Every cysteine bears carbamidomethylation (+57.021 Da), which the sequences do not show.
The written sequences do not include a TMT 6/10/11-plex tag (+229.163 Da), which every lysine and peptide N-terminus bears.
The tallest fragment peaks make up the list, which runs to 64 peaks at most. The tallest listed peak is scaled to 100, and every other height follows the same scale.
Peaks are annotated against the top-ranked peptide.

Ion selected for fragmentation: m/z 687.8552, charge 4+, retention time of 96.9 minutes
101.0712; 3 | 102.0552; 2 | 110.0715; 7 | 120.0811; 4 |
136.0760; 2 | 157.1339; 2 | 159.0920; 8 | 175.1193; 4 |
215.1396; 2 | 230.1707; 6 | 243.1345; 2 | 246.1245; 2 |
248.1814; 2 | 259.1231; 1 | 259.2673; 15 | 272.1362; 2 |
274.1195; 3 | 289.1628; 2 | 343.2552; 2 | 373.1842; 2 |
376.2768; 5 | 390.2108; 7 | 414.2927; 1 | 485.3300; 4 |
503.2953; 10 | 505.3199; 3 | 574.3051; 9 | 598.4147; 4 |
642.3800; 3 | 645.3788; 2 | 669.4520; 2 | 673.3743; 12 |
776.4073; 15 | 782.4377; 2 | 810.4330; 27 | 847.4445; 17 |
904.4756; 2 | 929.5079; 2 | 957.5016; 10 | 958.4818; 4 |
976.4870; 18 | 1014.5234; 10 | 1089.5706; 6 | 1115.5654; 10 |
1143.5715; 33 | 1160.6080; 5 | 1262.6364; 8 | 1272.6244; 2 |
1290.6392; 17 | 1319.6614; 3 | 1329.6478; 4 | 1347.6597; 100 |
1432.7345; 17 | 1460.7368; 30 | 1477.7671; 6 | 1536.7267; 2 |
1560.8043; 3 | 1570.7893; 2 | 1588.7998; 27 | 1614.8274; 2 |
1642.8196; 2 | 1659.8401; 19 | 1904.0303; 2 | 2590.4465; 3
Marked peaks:
175.12 y1 +R
289.16 y2 +N
390.21 y3 +T
503.30 y4 +I
776.41 y6 +SW
847.44 y7 +A
976.49 y8 +E
1089.57 y9 +L
1160.61 y10 +A
574.31 b4
673.37 b5 +V
810.43 b6 +H
957.50 b7 +F
1014.52 b8 +G
1143.57 b9 +E
1290.64 b10 +F
1347.66 b11 +G
1460.74 b12 +I
1588.80 b13 +Q
1659.84 b14 +A
272.14 y2-NH3
373.18 y3-NH3
958.48 y8-H2O
1272.62 b10-H2O
1329.65 b11-H2O
1570.79 b13-H2O
1642.82 b14-NH3
645.38 a5
782.44 a6
929.51 a7
1115.57 a9
1262.64 a10
1319.66 a11
1560.80 a13
215.14 int IT
243.13 int LE
246.12 int SW-CO
274.12 int SW
101.07 imm(Q)
102.06 imm(E)
110.07 imm(H)
120.08 imm(F)
159.09 imm(W)
230.17 whole tag
Ranking:
- GGTEVHFGEFGIQALEASWITNR [0.99]
Modifications: only the fixed ones
Molecular formula: C121[13C]4H187N32[15N]O37
Theoretical neutral mass: 2747.3870 Da
Mass error: +1.7 ppm
Intensity explained: 85%
Cleavages seen: 18 of 22
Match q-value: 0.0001
Protein match: Large ribosomal subunit protein uL16 (rplP, P14577)
Residues: 23-45
Species: Bacillus subtilis
Observed mass: 2747.392 Da
Residues the ladder does not order: G1-E4, S18-W19

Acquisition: Species: Bacillus subtilis PY79. Experimental condition: strain: PY79; material: mature spores; extract: high pH reversed-phase peptide fraction; fraction: 5. The peptides come from proteins digested with trypsin. For these measurements the instrument was Orbitrap Fusion.